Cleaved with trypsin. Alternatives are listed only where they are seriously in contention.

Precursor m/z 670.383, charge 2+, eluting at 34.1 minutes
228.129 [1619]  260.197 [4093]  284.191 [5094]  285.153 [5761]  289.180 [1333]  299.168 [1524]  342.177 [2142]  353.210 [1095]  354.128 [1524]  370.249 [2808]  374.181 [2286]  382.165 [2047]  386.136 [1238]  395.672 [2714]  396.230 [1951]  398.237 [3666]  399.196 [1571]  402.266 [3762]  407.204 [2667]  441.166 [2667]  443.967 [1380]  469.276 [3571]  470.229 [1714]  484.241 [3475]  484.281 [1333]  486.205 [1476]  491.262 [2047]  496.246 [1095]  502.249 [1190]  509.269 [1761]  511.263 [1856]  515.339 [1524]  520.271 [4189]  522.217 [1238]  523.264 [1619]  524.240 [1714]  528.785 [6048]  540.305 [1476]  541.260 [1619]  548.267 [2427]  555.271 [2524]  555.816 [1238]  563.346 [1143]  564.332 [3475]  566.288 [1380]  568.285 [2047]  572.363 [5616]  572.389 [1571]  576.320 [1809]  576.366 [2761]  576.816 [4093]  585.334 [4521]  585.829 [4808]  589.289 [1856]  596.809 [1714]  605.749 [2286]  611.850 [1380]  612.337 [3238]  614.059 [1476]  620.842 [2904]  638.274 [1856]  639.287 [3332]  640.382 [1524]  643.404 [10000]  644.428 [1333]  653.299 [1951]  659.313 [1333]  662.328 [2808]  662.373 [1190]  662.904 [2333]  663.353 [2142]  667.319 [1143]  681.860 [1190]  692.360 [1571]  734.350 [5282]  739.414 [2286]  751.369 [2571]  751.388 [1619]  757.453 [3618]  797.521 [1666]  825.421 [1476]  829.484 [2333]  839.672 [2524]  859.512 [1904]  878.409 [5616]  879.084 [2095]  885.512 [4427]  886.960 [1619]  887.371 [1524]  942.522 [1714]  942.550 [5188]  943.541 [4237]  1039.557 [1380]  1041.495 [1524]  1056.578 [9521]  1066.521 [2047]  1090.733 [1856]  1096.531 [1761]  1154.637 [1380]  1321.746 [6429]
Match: VAINGGANAGLLAAK
Confidence: 0.99
Mods: none
Chemical formula: C58H102N18O18
Calculated mass: 1338.7619 Da
Explained intensity: 32%
Cleavages seen: 9 of 14
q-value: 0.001
Order taken from the database: G6-A7, A9-G10, L12-K15
What each peak is: 643.404: y7, 1056.578: y12, 528.785: y12++, 285.153: ING internal, 942.550: y11, 585.334: y13++, 885.512: y10, 520.271: y12-NH3++, 576.816: y13-NH3++, 402.266: y4, 398.237: b4, 757.453: y8, 612.337: y14-NH3++, 620.842: y14++, 751.369: b9-NH3, 342.177: INGG internal, 299.168: AIN internal, 825.421: b10, 566.288: b7-NH3, 1039.557: y12-NH3